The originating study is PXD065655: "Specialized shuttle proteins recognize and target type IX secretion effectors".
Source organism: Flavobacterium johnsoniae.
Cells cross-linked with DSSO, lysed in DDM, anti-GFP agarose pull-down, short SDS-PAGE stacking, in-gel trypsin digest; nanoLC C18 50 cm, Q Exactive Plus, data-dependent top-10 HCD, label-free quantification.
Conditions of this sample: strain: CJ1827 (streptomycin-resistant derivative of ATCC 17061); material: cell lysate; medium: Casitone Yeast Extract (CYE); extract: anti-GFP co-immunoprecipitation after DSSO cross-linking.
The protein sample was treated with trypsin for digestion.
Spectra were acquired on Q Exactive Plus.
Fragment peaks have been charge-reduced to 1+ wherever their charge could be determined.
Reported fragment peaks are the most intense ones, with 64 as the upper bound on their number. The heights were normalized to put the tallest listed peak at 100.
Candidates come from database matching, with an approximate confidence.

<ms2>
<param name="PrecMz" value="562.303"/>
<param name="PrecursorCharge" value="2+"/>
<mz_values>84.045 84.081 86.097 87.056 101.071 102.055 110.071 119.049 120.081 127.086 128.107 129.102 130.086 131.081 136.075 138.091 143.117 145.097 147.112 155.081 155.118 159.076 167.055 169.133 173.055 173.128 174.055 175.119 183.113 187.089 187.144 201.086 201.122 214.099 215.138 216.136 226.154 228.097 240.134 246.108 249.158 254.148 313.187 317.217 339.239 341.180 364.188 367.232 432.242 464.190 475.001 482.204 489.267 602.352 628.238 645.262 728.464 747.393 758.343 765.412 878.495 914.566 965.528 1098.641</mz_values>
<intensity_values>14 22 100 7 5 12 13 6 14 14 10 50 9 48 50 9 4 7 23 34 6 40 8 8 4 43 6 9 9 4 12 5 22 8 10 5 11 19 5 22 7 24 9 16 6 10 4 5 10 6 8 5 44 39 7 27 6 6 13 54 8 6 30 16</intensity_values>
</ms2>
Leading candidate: SASLYIGN[+0.9840]GIK
Probability correct: 99%
Competing matches: none
Mods: deamidation on N8
Molecular formula: C50H82N12O17
Calculated mass: 1122.5921 Da
Explained intensity: 63%
Backbone bonds with an ion: 8 of 10
Organism: Flavobacterium johnsoniae
Order not shown by the fragments: S1-A2, G9-I10
Explained peaks:
| m/z | ion |
|---|---|
| 147.112 | y1+ |
| 317.217 | y3+ |
| 432.242 | y4+ |
| 489.267 | y5+ |
| 602.352 | y6+ |
| 765.412 | y7+ |
| 878.495 | y8+ |
| 965.528 | y9+ |
| 159.076 | b2+ |
| 246.108 | b3+ |
| 129.102 | y1-H2O+ |
| 130.086 | y1-NH3+ |
| 228.097 | b3-H2O+ |
| 341.180 | b4-H2O+ |
| 131.081 | a2+ |
| 173.055 | internal GN[+0.9840] |
| 173.128 | internal SL-CO |
| 183.113 | internal SL-H2O |
| 201.122 | internal SL |
| 364.188 | internal SLY |
| 84.081 | immonium K-NH3 |
| 86.097 | immonium L/I |
| 136.075 | immonium Y |